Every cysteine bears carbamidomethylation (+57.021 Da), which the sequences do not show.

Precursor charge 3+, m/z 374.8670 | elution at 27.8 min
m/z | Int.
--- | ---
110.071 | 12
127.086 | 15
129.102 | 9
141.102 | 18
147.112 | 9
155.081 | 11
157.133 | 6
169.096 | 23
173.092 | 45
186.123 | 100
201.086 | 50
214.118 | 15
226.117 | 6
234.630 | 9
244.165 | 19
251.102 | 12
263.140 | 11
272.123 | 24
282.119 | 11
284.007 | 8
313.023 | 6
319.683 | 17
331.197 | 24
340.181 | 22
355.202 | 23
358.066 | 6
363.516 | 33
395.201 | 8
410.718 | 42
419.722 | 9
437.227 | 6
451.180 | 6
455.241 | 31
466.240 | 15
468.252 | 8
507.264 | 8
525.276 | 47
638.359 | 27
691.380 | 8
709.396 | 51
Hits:
#1 NVAEALGHSPK: 0.99
Molecular formula: C48H79N15O16; Calculated mass: 1121.5829 Da; Precursor mass error: -3.3 ppm; Intensity explained: 77%; Bonds covered: 9 of 10; Precursor neutral mass: 1121.579 Da; Order taken from the database: N1-V2
Interpreted peaks: 110.071 Imm-H | 129.102 y1-H2O | 147.112 y1 | 173.092 AE-CO internal | 186.123 a2 | 201.086 AE internal | 214.118 b2 | 226.117 y4-NH3 2+ | 234.630 y4 2+ | 244.165 y2 | 263.140 y5 2+ | 272.123 AEA internal | 282.119 GHS internal | 319.683 y6 2+ | 331.197 y3 | 355.202 y7 2+ | 395.201 LGHS internal | 410.718 y8-H2O 2+ | 419.722 y8 2+ | 455.241 y9 2+ | 468.252 y4 | 507.264 y5-H2O | 525.276 y5 | 638.359 y6 | 691.380 y7-H2O | 709.396 y7

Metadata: Sample from Homo sapiens. The proteins had been digested by trypsin. Fragmentation by HCD.